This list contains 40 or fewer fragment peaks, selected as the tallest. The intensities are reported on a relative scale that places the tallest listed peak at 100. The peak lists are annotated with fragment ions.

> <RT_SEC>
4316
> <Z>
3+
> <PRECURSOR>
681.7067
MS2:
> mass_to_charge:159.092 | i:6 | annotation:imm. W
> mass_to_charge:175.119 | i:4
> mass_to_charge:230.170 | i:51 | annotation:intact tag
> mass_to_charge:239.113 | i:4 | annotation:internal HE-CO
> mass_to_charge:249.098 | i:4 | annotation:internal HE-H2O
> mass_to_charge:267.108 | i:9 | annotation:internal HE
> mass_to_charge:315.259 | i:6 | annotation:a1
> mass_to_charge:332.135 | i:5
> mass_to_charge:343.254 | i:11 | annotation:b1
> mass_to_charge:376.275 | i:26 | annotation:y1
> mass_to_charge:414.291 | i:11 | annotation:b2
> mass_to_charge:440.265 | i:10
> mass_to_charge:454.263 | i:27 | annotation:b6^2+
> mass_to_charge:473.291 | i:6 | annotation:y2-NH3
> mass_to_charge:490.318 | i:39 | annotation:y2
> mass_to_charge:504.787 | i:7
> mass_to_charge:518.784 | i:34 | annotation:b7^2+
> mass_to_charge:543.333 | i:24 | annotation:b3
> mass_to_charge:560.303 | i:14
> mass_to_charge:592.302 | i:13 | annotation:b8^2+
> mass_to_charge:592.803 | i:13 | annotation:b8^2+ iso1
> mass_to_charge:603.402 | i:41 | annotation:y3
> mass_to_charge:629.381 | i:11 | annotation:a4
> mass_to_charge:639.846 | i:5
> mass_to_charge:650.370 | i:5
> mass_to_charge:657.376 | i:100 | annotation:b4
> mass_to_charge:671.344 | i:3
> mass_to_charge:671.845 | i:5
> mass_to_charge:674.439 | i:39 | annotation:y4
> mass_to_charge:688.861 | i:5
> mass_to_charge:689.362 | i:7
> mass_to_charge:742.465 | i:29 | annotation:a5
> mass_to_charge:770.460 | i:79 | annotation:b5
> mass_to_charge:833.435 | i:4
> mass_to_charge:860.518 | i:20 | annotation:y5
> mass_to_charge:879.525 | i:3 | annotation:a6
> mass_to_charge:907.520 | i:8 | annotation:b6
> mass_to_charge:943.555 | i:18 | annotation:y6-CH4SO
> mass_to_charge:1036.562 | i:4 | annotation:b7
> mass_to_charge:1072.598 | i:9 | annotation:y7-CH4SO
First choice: [TMT6plex]-LAENIHEM[Oxidation]WALNK[TMT6plex] (99%)
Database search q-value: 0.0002; Source protein: Ryanodine receptor (RyR, Q24498); Location: 877-889; Species: Drosophila melanogaster; Neutral mass: 2042.098 Da; Order taken from the database: none

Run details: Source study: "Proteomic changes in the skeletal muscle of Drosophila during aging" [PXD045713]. The specimen is from Drosophila melanogaster. The sample: run type: fraction series; strain: w1118; material: thorax (skeletal muscle), male; mixed conditions: age 1 week and 8 weeks; fraction: 2. Proteins were subjected to digestion with trypsin. Acquisition: HCD on Orbitrap Fusion.